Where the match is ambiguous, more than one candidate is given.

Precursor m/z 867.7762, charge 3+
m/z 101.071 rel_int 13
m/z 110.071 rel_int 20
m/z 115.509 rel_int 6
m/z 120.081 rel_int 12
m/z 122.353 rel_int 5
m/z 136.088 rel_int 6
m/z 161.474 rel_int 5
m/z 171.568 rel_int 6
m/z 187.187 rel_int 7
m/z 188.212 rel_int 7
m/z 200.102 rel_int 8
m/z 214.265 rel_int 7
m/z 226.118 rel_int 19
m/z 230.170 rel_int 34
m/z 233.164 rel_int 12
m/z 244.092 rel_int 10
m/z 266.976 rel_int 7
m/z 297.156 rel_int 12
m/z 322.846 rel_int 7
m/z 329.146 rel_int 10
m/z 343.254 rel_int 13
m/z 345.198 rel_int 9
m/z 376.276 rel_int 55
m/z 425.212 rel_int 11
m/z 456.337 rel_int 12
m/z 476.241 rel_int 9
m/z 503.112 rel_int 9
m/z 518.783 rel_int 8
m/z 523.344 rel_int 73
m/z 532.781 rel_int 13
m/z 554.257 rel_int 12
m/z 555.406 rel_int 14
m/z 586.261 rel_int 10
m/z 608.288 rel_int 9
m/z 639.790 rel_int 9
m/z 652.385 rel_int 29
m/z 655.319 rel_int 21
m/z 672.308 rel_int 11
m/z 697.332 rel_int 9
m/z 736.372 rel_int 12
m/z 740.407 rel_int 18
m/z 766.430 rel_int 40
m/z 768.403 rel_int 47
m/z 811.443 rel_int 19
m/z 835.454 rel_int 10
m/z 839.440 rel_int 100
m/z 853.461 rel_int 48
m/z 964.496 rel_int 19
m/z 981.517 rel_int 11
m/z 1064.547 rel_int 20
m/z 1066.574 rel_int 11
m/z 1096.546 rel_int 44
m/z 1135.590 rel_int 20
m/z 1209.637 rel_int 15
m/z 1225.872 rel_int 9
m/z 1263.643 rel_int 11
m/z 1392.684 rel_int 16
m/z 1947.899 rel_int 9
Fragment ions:
- b7+, 839.440
- y2+, 523.344
- y1+, 376.276
- y5+, 853.461
- b6+, 768.403
- y7+, 1096.546
- y4+, 766.430
- tag ion, 230.170
- y3+, 652.385
- b5+, 655.319
- imm(H), 110.071
- b9+, 1064.547
- b10+, 1135.590
- a7+, 811.443
- internal-PQ, 226.118
- y6-NH3+, 964.496
- a6+, 740.407
- b12+, 1392.684
- y8+, 1209.637
- b9++, 532.781
- imm(Q), 101.071
- a2+, 233.164
- imm(F), 120.081
- internal-PQAQE, 554.257
- internal-APQ, 297.156
- internal-PQAQ, 425.212
- y6+, 981.517
- b11+, 1263.643
- internal-DQ, 244.092
- y5-H2O+, 835.454
- internal-AQE, 329.146
- internal-QA, 200.102
Possible peptides:
1. FLQEHLAPQAQEIDQSNEFK(tmt) [99%]
Modified residues: a TMT 6/10/11-plex tag on K20
Theoretical neutral mass: 2600.3074 Da
Precursor error: -0.2 ppm
Intensity explained: 78%
Cleavages seen: 14 of 19
Source protein: Isovaleryl-CoA dehydrogenase, mitochondrial (IVD, A0ABI7Y7Z3)
Organism: Felis catus
Observed mass: 2600.307 Da
Order not fixed by the main ion series: F1-H5, P8-Q9

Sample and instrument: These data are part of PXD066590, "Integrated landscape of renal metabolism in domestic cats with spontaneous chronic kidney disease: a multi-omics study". The analysed material came from Felis catus. Conditions of this sample: material: kidney medulla. The sample was digested using trypsin. Acquired on Orbitrap Fusion Lumos.